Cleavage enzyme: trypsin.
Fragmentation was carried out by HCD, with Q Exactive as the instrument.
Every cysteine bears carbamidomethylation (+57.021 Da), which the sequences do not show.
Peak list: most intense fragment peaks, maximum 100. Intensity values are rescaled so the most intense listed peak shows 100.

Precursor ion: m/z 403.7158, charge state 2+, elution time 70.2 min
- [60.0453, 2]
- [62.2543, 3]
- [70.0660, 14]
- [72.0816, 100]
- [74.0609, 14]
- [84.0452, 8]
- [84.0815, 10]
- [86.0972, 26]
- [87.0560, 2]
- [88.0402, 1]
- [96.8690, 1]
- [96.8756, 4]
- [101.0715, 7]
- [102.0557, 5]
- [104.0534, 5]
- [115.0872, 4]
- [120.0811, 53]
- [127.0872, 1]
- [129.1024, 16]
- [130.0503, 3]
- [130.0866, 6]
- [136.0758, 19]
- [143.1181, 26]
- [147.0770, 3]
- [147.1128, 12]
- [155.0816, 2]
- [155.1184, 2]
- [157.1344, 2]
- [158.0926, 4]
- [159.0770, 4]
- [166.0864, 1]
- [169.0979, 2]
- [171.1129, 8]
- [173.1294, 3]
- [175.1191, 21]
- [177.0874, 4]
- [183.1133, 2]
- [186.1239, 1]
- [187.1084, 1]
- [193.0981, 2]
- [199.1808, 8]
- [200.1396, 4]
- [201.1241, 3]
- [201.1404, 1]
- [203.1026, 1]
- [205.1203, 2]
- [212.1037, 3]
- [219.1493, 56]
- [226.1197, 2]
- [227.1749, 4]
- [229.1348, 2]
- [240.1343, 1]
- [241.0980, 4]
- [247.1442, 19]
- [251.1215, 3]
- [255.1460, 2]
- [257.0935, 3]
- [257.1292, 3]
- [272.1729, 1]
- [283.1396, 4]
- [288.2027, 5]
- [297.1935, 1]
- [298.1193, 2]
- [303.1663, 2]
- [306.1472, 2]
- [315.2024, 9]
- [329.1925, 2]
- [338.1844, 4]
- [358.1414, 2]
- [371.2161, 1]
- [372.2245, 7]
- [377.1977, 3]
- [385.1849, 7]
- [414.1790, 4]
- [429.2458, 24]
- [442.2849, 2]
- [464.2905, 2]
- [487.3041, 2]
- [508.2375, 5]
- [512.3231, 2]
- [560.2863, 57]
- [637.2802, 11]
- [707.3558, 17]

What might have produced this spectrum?
VFMGGPAK
How sure: 99%

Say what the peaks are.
{"70.0660": "immonium P", "72.0816": "immonium V", "84.0815": "immonium K-NH3", "104.0534": "immonium M", "120.0811": "immonium F", "127.0872": "GP-CO internal", "129.1024": "y1-H2O+", "130.0866": "y1-NH3+", "147.1128": "y1+", "155.0816": "GP internal", "169.0979": "PA internal", "200.1396": "y2-H2O+", "201.1241": "y2-NH3+", "201.1404": "y2-H2O+ iso1", "212.1037": "GGP internal", "219.1493": "a2+", "226.1197": "GPA internal", "229.1348": "b2-H2O+", "247.1442": "b2+", "283.1396": "GGPA internal", "297.1935": "y3-H2O+", "315.2024": "y3+", "372.2245": "y4+", "429.2458": "y5+", "560.2863": "y6+", "707.3558": "y7+"}

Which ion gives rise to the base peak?
m/z 72.0816 represents immonium V, namely the immonium ion of valine.